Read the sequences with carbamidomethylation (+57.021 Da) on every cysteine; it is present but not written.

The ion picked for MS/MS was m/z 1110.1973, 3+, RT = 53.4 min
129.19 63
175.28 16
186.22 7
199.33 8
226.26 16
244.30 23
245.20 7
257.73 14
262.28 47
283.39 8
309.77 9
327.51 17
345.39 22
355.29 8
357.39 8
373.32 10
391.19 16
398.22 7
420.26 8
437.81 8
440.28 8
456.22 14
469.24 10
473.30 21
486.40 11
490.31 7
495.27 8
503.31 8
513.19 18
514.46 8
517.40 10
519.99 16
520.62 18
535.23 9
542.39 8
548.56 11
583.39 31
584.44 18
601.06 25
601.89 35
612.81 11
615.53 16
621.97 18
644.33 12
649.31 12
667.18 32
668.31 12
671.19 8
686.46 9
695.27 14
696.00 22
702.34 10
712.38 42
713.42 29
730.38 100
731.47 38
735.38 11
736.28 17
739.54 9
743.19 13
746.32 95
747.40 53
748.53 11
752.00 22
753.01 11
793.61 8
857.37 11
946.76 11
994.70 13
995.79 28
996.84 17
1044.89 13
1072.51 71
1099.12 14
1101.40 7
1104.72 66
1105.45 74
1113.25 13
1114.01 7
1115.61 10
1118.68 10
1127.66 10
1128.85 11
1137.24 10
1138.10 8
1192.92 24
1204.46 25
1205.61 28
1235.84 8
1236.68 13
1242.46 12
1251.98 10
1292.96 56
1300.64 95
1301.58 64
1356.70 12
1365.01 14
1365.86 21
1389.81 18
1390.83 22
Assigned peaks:
ion	m/z
y1 +R	175.28
y13	1390.83
y24²⁺	1365.86
b2 +RS	244.30
b3 +L	357.39
b6 +LEM(ox)	746.32
b9²⁺ +YAD	548.56
b10 +F	1242.46
b10²⁺	621.97
b11 +M(ox)	1389.81
b11²⁺	695.27
b19²⁺	1128.85
b21²⁺ +IT	1235.84
b22²⁺ +N	1292.96
a1	129.19
b24²⁺ or y24-H2O²⁺	1356.70
b6 iso1	747.40
Top hit: RSLLEM(ox)YADFM(ox)SHPDLFIGITNGATPEDR (confidence 0.50)
Precursor neutral mass: 3327.570 Da

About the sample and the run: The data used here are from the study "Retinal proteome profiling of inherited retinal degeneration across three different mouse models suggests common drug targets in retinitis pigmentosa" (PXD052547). Sample from Mus musculus. Conditions of this sample: material: retina; genotype: RhoP23H/WT heterozygous; health: retinitis pigmentosa model (autosomal dominant). Digestion enzyme: trypsin. For these measurements the instrument was Orbitrap Fusion Lumos and fragmentation was done by HCD. Fragment m/z values are accurate only to about 0.5.